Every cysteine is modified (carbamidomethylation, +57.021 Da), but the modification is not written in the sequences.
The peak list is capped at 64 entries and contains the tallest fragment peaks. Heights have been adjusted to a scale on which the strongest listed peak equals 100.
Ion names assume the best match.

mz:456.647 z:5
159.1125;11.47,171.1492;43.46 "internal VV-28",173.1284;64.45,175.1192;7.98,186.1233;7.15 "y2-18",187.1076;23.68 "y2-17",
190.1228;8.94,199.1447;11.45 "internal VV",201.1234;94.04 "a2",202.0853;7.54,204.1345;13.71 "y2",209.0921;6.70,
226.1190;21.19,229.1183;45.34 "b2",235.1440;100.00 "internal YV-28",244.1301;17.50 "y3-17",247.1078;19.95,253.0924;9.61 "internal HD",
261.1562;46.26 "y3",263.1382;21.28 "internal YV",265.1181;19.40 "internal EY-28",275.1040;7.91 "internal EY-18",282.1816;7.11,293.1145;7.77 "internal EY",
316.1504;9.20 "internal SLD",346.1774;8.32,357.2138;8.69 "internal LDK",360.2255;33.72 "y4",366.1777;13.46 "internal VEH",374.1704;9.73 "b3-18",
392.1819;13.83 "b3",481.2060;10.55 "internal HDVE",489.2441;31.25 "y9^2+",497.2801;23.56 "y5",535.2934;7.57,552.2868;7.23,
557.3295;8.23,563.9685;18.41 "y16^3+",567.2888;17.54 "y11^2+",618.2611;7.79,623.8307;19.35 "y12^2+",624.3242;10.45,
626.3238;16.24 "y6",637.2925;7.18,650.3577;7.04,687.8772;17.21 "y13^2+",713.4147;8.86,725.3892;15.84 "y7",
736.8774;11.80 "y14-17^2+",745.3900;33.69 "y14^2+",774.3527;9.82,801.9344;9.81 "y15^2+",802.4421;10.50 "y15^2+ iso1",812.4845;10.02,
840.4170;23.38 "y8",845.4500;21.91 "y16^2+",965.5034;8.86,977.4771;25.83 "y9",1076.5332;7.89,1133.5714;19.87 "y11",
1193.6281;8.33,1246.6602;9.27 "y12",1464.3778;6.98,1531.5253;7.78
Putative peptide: VEYVVSLDKLGVHDVEHVGGK, 99%
PTMs: none
Formula: C102H163N27O32
Monoisotopic mass: 2278.1957 Da
Bonds covered: 16 of 20
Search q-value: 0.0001

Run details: Digestion was done with trypsin. For these measurements the instrument was Q Exactive and fragmentation was done by HCD.